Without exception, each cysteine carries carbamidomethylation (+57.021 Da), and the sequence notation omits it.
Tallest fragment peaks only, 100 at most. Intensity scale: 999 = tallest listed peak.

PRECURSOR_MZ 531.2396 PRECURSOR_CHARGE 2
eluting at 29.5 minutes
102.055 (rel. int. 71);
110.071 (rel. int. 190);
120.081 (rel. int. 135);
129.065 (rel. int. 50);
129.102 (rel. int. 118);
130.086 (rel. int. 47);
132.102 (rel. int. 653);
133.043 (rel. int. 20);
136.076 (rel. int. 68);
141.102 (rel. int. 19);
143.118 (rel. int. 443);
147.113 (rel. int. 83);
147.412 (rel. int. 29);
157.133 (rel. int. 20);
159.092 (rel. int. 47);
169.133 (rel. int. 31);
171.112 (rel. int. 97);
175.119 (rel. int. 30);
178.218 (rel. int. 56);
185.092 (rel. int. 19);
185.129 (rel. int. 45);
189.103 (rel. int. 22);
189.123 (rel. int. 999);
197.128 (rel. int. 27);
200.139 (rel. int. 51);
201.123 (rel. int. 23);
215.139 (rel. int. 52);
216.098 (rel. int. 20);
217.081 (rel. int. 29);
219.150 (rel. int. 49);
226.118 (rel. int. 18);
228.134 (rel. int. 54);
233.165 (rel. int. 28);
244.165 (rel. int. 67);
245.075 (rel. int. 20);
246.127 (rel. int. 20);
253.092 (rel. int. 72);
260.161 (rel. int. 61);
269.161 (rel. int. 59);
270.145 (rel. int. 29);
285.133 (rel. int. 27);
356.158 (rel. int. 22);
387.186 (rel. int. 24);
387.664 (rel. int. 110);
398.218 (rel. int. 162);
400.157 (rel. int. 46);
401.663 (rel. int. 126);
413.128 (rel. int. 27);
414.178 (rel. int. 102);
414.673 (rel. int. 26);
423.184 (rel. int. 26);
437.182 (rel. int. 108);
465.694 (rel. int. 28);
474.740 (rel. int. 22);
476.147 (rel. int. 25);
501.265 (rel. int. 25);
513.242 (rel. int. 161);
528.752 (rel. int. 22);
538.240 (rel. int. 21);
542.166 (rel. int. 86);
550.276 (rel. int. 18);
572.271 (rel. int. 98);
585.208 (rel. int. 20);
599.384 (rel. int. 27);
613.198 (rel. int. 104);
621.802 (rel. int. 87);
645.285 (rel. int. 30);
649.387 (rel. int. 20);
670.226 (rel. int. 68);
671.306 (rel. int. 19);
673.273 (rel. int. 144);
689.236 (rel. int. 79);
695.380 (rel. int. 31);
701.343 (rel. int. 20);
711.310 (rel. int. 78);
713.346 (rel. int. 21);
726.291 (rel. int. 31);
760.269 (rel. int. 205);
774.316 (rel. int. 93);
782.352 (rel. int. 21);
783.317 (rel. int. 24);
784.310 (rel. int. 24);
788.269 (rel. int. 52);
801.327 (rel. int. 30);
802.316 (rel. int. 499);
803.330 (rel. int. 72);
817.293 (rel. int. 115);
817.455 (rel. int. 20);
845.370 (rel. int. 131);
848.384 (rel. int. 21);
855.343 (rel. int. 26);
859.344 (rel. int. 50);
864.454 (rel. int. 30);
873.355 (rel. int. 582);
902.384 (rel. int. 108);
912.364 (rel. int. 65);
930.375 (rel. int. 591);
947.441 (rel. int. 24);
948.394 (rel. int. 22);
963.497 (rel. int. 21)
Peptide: IFHDCEAGL
Probability correct: 99%
Mods: only the fixed ones | Calculated mass: 1060.4648 Da | Error: -0.1 ppm | Share of listed intensity explained: 63% | Bond coverage: 8 of 8 | Peptide ends: one end was not made by the enzyme
Explained peaks:
E immonium 102.055
H immonium 110.071
F immonium 120.081
int(AG) 129.065
y1 132.102
C(cam) immonium 133.043
y2-H2O 171.112
y2 189.123
a2 233.165
int(HD) 253.092
y3 260.161
int(FH) 285.133
b3 398.218
int(FHD) 400.157
b6^2 401.663
int(HDC) 413.128
b7^2 437.182
b8^2 465.694
int(DCEA) 476.147
b4 513.242
int(HDCE) 542.166
a5 645.285
b5 673.273
a6 774.316
y7-H2O 783.317
b6-H2O 784.310
y7 801.327
b6 802.316
b6 M+1 803.330
a7 845.370
b7-H2O 855.343
b7 873.355
a8 902.384
b8-H2O 912.364
b8 930.375
y8 948.394

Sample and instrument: Experimental condition: run type: standard; material: synthetic tryptic peptide pool. Acquired on Orbitrap Fusion ETD with HCD. The sample consists of synthetic peptides.